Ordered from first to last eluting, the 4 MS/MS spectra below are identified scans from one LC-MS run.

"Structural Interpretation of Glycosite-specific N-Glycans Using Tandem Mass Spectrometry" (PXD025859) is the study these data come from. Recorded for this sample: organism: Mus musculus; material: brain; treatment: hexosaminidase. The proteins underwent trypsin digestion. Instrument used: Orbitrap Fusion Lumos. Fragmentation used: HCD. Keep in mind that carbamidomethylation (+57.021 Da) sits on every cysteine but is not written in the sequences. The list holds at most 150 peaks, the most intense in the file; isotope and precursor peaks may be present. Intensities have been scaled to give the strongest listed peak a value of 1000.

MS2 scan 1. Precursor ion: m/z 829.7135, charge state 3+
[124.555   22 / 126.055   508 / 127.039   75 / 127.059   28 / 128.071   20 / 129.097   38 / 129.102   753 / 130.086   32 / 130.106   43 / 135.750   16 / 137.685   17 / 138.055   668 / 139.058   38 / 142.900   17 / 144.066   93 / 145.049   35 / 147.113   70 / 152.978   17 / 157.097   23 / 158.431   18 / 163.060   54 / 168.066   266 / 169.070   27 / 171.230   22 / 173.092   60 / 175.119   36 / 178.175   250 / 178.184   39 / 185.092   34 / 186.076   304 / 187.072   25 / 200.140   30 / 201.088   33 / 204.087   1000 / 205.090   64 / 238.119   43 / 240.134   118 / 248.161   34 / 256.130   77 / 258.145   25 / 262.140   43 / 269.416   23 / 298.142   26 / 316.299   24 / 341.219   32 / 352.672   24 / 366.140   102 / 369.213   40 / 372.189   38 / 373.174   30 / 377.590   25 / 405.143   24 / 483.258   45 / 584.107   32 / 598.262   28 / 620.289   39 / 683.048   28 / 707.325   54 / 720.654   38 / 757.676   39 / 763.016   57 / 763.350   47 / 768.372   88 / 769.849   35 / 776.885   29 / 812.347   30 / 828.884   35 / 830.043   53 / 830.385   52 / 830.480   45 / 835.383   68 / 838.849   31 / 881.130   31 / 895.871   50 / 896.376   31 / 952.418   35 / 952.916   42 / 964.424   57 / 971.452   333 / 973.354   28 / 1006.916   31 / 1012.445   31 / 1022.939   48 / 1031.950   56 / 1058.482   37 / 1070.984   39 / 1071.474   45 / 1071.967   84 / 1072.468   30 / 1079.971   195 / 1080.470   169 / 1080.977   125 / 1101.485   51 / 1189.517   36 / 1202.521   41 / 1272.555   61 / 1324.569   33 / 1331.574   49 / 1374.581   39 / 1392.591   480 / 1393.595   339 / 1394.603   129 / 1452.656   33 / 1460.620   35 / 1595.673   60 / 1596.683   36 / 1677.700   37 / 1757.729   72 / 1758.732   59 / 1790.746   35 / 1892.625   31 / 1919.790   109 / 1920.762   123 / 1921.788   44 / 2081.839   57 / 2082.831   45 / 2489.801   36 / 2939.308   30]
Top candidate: AEKPSALNSEEETHEQSTEQDK
Chance of being right: 90%
Annotation: y(1) = 147.113 | y(2) = 262.140 | y(5) = 620.289 | y(6) = 707.325 | y(7) = 835.383 | y(8) = 964.424 | y(9) = 1101.485 | y(10) = 1202.521 | y(11) = 1331.574 | y(12) = 1460.620 | y(14)++ = 838.849 | y(15) = 1790.746 | y(15)++ = 895.871 | y(16)++ = 952.418 | y(19)++ = 1079.971 | y(20)+++ = 763.016 | b(2) = 201.088 | y(1)-H2O = 129.102 | y(1)-NH3 = 130.086 | y(3)-H2O = 372.189 | y(3)-NH3 = 373.174 | y(18)-NH3++ = 1022.939 | a(2) = 173.092 | y(1)-H2O iso1 = 130.106 | y(20)+++ iso1 = 763.350 | y(15)++ iso1 = 896.376 | y(16)++ iso1 = 952.916 | y(19)++ iso1 = 1080.470 | y(19)++ iso2 = 1080.977

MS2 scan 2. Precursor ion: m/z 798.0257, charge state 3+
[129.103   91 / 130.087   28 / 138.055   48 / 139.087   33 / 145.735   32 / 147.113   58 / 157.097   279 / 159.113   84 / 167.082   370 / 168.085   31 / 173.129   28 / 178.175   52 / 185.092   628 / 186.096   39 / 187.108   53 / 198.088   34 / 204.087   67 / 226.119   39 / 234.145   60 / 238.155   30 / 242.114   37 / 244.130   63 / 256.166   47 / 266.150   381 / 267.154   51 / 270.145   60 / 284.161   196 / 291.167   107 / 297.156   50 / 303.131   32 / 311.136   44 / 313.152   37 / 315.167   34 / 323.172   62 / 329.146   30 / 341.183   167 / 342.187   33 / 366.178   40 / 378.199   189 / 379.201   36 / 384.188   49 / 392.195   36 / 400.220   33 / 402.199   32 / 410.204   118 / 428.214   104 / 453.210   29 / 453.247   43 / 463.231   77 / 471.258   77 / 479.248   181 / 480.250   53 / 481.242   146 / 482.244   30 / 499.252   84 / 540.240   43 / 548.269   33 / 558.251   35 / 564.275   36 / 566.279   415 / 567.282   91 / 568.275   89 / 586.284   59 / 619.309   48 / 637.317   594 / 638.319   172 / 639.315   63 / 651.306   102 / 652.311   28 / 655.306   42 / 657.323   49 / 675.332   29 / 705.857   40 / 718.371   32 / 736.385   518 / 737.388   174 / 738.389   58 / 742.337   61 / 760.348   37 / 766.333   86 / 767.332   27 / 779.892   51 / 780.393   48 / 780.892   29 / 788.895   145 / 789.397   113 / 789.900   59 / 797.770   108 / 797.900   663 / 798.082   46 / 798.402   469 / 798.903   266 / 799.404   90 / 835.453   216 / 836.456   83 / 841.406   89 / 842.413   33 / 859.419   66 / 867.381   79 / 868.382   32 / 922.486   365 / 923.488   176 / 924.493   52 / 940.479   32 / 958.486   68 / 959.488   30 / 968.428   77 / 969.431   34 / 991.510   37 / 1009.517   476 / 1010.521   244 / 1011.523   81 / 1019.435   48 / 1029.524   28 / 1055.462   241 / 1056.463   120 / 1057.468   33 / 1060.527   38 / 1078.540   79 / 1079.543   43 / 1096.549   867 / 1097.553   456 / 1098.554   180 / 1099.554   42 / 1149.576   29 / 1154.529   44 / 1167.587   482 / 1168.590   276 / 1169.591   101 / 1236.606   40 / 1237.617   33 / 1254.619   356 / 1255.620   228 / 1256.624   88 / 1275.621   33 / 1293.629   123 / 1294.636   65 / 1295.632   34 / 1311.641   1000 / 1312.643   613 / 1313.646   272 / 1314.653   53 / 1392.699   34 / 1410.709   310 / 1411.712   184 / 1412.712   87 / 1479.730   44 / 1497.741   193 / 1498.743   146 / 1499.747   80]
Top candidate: SSLSGQSSMSGQTVSTTDSSTSNR
Chance of being right: 90%
Annotation: y(5) = 564.275 | y(6) = 651.306 | y(7) = 766.333 | y(8) = 867.381 | y(9) = 968.428 | y(10) = 1055.462 | y(11) = 1154.529 | b(3)-H2O = 270.145 | y(6) iso1 = 652.311 | y(7) iso1 = 767.332 | y(8) iso1 = 868.382 | y(9) iso1 = 969.431 | y(10) iso1 = 1056.463 | y(10) iso2 = 1057.468

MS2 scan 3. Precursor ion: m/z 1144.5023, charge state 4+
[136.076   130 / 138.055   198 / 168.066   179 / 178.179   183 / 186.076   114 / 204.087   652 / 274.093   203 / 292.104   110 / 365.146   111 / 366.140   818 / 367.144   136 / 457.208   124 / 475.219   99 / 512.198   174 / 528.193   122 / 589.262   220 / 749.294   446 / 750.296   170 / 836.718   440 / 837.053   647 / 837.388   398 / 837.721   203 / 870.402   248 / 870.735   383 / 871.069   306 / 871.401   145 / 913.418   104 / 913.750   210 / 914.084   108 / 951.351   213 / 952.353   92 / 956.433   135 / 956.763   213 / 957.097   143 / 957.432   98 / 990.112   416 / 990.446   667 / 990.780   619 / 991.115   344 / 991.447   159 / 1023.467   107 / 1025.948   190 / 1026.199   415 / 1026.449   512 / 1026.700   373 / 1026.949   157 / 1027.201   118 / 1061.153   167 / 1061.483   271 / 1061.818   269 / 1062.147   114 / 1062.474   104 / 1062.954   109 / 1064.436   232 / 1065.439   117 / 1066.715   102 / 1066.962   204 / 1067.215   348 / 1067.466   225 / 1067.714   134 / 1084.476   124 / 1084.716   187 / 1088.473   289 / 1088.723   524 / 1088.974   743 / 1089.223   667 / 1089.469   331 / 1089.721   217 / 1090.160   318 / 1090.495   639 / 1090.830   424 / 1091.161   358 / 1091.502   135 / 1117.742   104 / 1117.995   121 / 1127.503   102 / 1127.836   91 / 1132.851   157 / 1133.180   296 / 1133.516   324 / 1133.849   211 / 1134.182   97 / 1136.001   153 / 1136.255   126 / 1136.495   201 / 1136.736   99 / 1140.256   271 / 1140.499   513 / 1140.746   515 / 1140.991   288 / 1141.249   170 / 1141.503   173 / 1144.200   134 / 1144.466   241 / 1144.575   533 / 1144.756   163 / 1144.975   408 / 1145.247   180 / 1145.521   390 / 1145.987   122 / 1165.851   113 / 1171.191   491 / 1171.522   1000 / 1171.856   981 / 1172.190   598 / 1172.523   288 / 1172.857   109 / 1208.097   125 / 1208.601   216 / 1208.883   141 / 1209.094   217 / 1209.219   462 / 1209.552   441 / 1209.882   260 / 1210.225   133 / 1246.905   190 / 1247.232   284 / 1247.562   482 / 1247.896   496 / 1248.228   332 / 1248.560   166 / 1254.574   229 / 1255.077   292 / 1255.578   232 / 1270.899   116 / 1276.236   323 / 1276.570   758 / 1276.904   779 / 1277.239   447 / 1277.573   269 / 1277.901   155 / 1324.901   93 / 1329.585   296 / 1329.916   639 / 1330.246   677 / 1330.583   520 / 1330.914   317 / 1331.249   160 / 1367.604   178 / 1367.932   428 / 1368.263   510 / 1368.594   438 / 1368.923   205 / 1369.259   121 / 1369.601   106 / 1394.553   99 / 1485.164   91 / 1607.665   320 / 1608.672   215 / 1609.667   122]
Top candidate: [-17.0265]-QISYNCSDLDQSNVTEETPEGEEHPVADTENKENEVEEVK
Chance of being right: 90%
Annotation: y(22)++ = 1254.574 | y(22)+++ = 836.718 | y(23)+++ = 870.402 | y(24)+++ = 913.418 | y(25)+++ = 956.433 | y(26)+++ = 990.112 | y(28)+++ = 1061.153 | y(29)+++ = 1090.160 | y(30)+++ = 1132.851 | y(31)+++ = 1171.191 | y(32)+++ = 1208.883 | y(34)+++ = 1276.236 | y(35)+++ = 1329.585 | y(36)+++ = 1367.604 | y(37)++++ = 1066.715 | y(38)++++ = 1088.473 | b(4) = 475.219 | b(5) = 589.262 | b(6) = 749.294 | b(8) = 951.351 | b(9) = 1064.436 | b(12) = 1394.553 | b(14) = 1607.665 | b(4)-H2O = 457.208 | int SYN = 365.146 | Imm-Y = 136.076 | b(6) iso1 = 750.296 | y(22)+++ iso1 = 837.053 | y(22)+++ iso2 = 837.388 | y(22)+++ iso3 = 837.721 | y(23)+++ iso1 = 870.735 | y(23)+++ iso2 = 871.069 | y(23)+++ iso3 = 871.401 | y(24)+++ iso1 = 913.750 | y(24)+++ iso2 = 914.084 | b(8) iso1 = 952.353 | y(25)+++ iso1 = 956.763 | y(25)+++ iso2 = 957.097 | y(25)+++ iso3 = 957.432 | y(26)+++ iso1 = 990.446 | y(26)+++ iso2 = 990.780 | y(26)+++ iso3 = 991.115 | y(28)+++ iso1 = 1061.483 | y(28)+++ iso2 = 1061.818 | y(28)+++ iso3 = 1062.147 | b(9) iso1 = 1065.439 | y(37)++++ iso1 = 1066.962 | y(37)++++ iso2 = 1067.215 | y(37)++++ iso3 = 1067.466 | y(38)++++ iso1 = 1088.723 | y(38)++++ iso2 = 1088.974 | y(38)++++ iso3 = 1089.223 | y(29)+++ iso1 = 1090.495 | y(29)+++ iso2 = 1090.830 | y(29)+++ iso3 = 1091.161 | y(30)+++ iso1 = 1133.180 | y(30)+++ iso2 = 1133.516 | y(30)+++ iso3 = 1133.849 | y(31)+++ iso1 = 1171.522 | y(31)+++ iso2 = 1171.856 | y(31)+++ iso3 = 1172.190 | y(32)+++ iso1 = 1209.219 | y(32)+++ iso2 = 1209.552 | y(32)+++ iso3 = 1209.882 | y(22)++ iso1 = 1255.077 | y(22)++ iso2 = 1255.578 | y(34)+++ iso1 = 1276.570 | y(34)+++ iso2 = 1276.904 | y(34)+++ iso3 = 1277.239 | y(35)+++ iso1 = 1329.916 | y(35)+++ iso2 = 1330.246 | y(35)+++ iso3 = 1330.583 | y(36)+++ iso1 = 1367.932 | y(36)+++ iso2 = 1368.263 | y(36)+++ iso3 = 1368.594 | b(14) iso1 = 1608.672 | b(14) iso2 = 1609.667

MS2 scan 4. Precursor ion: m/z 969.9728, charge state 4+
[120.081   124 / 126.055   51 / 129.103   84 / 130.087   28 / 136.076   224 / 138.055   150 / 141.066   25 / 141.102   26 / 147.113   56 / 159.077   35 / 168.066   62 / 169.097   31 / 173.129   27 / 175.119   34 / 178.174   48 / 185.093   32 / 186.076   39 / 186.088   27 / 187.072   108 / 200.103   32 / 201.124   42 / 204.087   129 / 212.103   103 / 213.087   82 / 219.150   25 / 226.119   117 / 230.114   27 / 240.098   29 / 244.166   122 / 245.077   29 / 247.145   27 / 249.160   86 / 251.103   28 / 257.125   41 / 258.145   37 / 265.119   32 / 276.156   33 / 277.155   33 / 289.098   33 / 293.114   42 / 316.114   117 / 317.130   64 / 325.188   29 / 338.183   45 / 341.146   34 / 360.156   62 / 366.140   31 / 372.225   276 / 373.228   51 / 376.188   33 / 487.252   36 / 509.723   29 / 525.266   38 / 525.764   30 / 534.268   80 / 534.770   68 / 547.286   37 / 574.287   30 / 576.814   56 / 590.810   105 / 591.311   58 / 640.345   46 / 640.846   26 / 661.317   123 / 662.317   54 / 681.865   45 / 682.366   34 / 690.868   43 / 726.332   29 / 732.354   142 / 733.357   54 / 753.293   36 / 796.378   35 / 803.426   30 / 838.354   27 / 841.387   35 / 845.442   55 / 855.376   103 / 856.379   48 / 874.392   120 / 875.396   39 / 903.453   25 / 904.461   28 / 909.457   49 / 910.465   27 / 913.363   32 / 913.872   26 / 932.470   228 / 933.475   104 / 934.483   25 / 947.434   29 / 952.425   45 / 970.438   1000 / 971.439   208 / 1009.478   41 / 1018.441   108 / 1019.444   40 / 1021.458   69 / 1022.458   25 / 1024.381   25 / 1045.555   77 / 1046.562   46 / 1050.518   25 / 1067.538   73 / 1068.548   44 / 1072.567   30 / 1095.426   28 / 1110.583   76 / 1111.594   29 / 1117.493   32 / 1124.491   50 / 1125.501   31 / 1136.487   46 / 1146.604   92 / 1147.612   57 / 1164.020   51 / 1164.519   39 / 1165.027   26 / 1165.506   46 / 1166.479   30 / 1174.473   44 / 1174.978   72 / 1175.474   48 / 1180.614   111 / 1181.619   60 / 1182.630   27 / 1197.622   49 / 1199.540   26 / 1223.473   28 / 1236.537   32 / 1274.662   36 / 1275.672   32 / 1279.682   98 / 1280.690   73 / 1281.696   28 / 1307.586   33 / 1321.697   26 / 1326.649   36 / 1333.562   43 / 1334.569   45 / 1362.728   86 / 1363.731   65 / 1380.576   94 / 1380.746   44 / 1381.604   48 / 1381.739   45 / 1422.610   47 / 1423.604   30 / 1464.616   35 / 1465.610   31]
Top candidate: YIASSHHLSALVTPAGMSYECQAQQTISLASSDPQK
Chance of being right: 99%
Annotation: y(1) = 147.113 | y(3) = 372.225 | y(4) = 487.252 | y(5) = 574.287 | y(6) = 661.317 | y(7) = 732.354 | y(8) = 845.442 | y(9) = 932.470 | y(10) = 1045.555 | y(11) = 1146.604 | y(12) = 1274.662 | b(2) = 277.155 | b(7) = 796.378 | b(8) = 909.457 | b(10) = 1067.538 | b(10)++ = 534.268 | b(11) = 1180.614 | b(11)++ = 590.810 | b(12) = 1279.682 | b(12)++ = 640.345 | b(13)++ = 690.868 | b(16)++ = 803.426 | y(1)-H2O = 129.103 | y(1)-NH3 = 130.087 | y(2)-NH3 = 258.145 | b(10)-H2O++ = 525.266 | b(13)-H2O = 1362.728 | b(13)-H2O++ = 681.865 | b(18)-H2O++ = 903.453 | a(2) = 249.160 | int PAG = 226.119 | int HLS = 338.183 | int DPQ = 341.146 | Imm-Y = 136.076 | y(3) iso1 = 373.228 | b(10)-H2O++ iso1 = 525.764 | b(10)++ iso1 = 534.770 | b(11)++ iso1 = 591.311 | b(12)++ iso1 = 640.846 | y(6) iso1 = 662.317 | b(13)-H2O++ iso1 = 682.366 | y(7) iso1 = 733.357 | b(8) iso1 = 910.465 | y(9) iso1 = 933.475 | y(9) iso2 = 934.483 | y(10) iso1 = 1046.562 | b(10) iso1 = 1068.548 | y(11) iso1 = 1147.612 | b(11) iso1 = 1181.619 | b(11) iso2 = 1182.630 | y(12) iso1 = 1275.672 | b(12) iso1 = 1280.690 | b(12) iso2 = 1281.696 | b(13)-H2O iso1 = 1363.731